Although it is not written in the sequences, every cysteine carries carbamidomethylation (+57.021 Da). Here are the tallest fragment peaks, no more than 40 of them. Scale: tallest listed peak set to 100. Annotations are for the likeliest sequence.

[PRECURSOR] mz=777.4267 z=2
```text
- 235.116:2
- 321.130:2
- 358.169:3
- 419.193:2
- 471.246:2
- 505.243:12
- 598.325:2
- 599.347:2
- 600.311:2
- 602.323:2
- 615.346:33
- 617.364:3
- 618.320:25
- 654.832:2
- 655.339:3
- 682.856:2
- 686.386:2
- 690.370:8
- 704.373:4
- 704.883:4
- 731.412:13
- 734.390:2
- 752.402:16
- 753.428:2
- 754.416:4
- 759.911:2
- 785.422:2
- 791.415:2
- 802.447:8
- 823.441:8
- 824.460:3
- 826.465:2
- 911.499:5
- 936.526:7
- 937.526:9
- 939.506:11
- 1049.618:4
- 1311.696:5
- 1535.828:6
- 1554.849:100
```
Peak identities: 615.346: y6 | 752.402: y7 | 823.441: y8 | 936.526: y9 | 1049.618: y10 | 1311.696: y12 | 358.169: b4 | 505.243: b5 | 618.320: b6 | 731.412: b7 | 802.447: b8 | 939.506: b9 | 654.832: b13++ | 704.373: b14++ | 598.325: y6-NH3 | 734.390: y7-H2O | 600.311: b6-H2O | 785.422: b8-NH3 | 655.339: b13++ iso1
Assignment: GGKDFIIAHPSANVK 0.99
Elemental formula: C70H112N20O20
Calculated mass: 1552.8362 Da
Bonds covered: 9 of 14
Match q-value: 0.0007
Peptide ends: one end was not made by the enzyme
Order not shown by the fragments: G1-K3, P10-N13

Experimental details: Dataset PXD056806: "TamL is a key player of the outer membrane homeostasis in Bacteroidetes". Taxonomy: Flavobacterium johnsoniae. Conditions of this sample: medium: CYE medium. The enzyme used for digestion was trypsin. MS/MS acquired on timsTOF Pro.